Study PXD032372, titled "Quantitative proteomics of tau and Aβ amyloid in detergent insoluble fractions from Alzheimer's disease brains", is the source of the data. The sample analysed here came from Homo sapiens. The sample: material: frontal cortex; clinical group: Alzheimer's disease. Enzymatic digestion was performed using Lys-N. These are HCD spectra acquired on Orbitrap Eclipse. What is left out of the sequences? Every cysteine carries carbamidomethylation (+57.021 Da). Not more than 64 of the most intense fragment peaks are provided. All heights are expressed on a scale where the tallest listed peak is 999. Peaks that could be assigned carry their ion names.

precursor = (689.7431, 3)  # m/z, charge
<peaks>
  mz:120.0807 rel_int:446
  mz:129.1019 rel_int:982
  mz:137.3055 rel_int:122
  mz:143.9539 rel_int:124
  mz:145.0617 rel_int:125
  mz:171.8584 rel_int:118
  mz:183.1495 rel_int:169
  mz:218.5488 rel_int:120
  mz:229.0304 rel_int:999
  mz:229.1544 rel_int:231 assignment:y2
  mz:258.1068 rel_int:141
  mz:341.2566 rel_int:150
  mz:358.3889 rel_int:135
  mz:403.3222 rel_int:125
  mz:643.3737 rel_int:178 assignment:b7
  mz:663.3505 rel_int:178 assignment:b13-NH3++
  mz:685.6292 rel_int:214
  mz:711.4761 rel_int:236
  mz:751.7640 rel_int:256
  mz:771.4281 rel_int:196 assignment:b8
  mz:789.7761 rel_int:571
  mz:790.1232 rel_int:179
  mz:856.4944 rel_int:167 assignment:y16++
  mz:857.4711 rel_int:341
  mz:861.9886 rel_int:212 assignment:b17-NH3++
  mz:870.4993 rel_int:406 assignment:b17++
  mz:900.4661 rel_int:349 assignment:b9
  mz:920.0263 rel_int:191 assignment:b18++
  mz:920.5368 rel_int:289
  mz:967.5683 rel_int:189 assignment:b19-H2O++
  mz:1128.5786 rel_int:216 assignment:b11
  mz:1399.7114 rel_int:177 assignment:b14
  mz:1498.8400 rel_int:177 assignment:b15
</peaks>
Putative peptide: KGLGSTVQEIDLTGVKLVLP
ID confidence: probable
Other possibilities: n/a
Formula: C93H163N23O29 | Precursor mass error: +4.2 ppm | Backbone bonds with an ion: 9 of 19 | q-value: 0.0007 | From protein: Isochorismatase domain-containing protein 1 (ISOC1, Q96CN7) | Residues: 162-181 | Organism: Homo sapiens